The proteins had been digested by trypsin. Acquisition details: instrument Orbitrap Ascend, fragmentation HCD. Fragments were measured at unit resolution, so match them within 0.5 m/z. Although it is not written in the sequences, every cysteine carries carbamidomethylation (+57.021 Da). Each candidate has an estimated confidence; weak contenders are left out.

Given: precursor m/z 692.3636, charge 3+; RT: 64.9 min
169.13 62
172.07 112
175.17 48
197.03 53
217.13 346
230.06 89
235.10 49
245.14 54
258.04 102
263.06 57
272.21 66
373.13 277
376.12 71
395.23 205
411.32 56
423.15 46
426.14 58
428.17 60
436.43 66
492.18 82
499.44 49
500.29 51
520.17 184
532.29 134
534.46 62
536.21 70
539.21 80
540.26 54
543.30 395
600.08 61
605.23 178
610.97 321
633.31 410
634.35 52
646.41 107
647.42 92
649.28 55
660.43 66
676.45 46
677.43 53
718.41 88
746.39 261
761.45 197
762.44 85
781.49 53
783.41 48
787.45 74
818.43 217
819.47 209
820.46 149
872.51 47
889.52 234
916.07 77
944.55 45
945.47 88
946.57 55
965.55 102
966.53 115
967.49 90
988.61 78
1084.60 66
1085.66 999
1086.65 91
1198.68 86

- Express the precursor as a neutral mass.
  2074.069 Da. Working: subtract the proton mass 1.00728 from the m/z, then multiply by 3.

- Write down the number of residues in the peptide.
  The peptide has 17 residues.

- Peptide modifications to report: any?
  Yes, report a heavy SILAC label on R17.

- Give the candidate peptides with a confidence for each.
  MIPCDFLIPVQTQHPIR[+10.0083] (high)

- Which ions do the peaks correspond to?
  - y3, 395.23
- y4, 532.29
- y5, 660.43
- y6, 761.45
- y7, 889.52
- y8, 988.61
- y9, 1085.66
- y9 2+, 543.30
- y10, 1198.68
- y10 2+, 600.08
- y13 2+, 787.45
- y15 2+, 916.07
- y15 3+, 610.97
- b2, 245.14
- y7-NH3, 872.51
- y9-H2O 2+, 534.46
- b6-H2O, 746.39
- a2, 217.13
- y6 isotope, 762.44
- y9 isotope, 1086.65